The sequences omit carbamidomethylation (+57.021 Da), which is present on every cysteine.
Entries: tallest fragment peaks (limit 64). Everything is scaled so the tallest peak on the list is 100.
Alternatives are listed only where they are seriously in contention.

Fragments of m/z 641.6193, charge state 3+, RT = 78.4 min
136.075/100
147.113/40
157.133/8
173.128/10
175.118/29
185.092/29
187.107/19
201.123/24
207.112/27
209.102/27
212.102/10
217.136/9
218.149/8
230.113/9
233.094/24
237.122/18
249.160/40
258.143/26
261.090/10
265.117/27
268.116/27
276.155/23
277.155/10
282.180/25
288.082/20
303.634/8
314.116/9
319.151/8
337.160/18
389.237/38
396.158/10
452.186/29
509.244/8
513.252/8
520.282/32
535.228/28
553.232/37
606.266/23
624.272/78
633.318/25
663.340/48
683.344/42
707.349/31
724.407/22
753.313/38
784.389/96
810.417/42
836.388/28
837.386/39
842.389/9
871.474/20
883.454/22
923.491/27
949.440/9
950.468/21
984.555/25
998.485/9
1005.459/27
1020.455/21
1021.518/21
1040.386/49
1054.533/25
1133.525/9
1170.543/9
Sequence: HAQDTAEGDDVTYMLEK, 99%
PTMs: none
Formula: C80H123N21O32S
Calculated monoisotopic mass: 1921.8364 Da
Intensity explained: 56%
Bonds covered: 14 of 16
Source protein: CTTNBP2 N-terminal-like protein (Cttnbp2nl, Q99LJ0)
Location: 122-138
Observed mass: 1921.836 Da
Order not shown by the fragments: H1-A2, G8-D9
Marked peaks: 136.075 = imm(Y), 147.113 = y1+, 173.128 = int VT-CO, 201.123 = int VT, 209.102 = b2+, 237.122 = int TY-CO, 258.143 = y2-H2O+, 265.117 = int TY, 268.116 = b5-H2O++, 276.155 = y2+, 288.082 = int GDD, 303.634 = b6-H2O++, 319.151 = b3-H2O+, 337.160 = b3+, 389.237 = y3+, 396.158 = int TYM, 452.186 = b4+, 509.244 = int TYML, 520.282 = y4+, 535.228 = b5-H2O+, 553.232 = b5+, 606.266 = b6-H2O+, 624.272 = b6+, 683.344 = y5+, 753.313 = b7+, 784.389 = y6+, 883.454 = y7+, 998.485 = y8+, 1040.386 = b10+, 1170.543 = y10+

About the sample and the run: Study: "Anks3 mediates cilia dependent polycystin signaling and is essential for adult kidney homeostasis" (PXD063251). The sample analysed here came from Mus musculus. Anti-Anks3 immunoprecipitation with Protein G magnetic beads; SDS-PAGE, 75 kDa band excised, in-gel reduction, alkylation and trypsin digestion; nanoACQUITY C18 nanoLC, Orbitrap HCD MS/MS, label-free quantitation, triplicate injections. Sample conditions: strain: Pkd1 flox/flox; Pax8rtTA; TetOCre; material: primary kidney cell culture; extract: anti-Anks3 immunoprecipitate, 75 kDa gel band. The protein sample was treated with trypsin for digestion. Instrument of acquisition: Q Exactive Plus.